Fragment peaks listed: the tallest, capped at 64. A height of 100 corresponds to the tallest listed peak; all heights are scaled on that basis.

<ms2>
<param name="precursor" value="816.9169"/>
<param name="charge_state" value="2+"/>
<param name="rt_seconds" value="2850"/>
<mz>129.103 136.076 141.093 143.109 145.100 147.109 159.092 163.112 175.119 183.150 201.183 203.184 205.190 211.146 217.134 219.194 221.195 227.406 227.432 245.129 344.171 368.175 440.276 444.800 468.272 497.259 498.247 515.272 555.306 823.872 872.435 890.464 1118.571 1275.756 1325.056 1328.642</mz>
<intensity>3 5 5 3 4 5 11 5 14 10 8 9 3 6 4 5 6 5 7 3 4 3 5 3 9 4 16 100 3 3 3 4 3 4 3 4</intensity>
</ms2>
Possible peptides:
1. [iTRAQ8plex]-YSSTFLDPGWR (98%)
Modified residues: an iTRAQ 8-plex tag on the N-terminus
Calculated mass: 1631.8251 Da
Precursor mass error: -3.6 ppm
From protein: Phosphofurin acidic cluster sorting protein 1 (PACS1, A0A8C2R5D6)
Taxon: Capra hircus
Peak annotations: 175.12 -> y1, 515.27 -> y4, 468.27 -> b1, 555.31 -> b2, 890.46 -> b5, 1118.57 -> b7, 344.17 -> y2-NH3, 497.26 -> y4-H2O, 498.25 -> y4-NH3, 872.44 -> b5-H2O, 440.28 -> a1, 136.08 -> imm(Y), 159.09 -> imm(W)

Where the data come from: The sample material stems from Capra hircus. Experimental condition: strain: Anhui white goat; material: ovary; itraq mix: prepubertal and pubertal ovaries. The protease here was trypsin. For these measurements the instrument was Q Exactive HF.